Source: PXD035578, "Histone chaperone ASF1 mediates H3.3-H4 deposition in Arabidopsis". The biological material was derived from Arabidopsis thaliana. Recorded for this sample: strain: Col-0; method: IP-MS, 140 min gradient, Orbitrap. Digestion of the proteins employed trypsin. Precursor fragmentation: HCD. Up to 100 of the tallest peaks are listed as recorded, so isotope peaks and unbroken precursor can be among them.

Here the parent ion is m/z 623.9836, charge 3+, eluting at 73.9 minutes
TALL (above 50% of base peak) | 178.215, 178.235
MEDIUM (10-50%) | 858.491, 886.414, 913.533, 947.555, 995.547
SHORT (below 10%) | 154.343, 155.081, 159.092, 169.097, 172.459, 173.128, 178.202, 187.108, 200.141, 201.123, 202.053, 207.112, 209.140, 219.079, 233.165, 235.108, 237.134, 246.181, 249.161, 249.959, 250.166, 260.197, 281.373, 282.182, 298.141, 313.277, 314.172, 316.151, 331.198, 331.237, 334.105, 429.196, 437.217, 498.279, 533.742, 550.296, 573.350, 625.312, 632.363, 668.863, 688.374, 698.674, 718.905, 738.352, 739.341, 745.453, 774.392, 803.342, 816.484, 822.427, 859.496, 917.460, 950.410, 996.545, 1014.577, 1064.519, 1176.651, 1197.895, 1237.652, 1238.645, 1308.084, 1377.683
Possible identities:
1) AM[Oxidation]DTVVNQHGLDIEALK (almost certain, 99%)
Formula: C79H132N22O28S
Calculated mass: 1868.9302 Da
Precursor mass error: -0.7 ppm
Measured neutral mass: 1868.929 Da
Fragment annotation:
260.20	y(2)
858.49	y(8)
995.55	y(9)
498.28	y(9)++
1237.65	y(11)
668.86	y(12)++
219.08	b(2)
334.11	b(3)
155.08	b(2)-CH4SO
859.50	y(8) iso1
996.55	y(9) iso1
1238.65	y(11) iso1
Probably mixed in: YATPALLSADVK, charge 2, m/z 624.85; its peaks: b(2) 235.11, y(2) 246.18, y(6) 632.36, y(8) 816.48, y(9) 913.53, y(10) 1014.58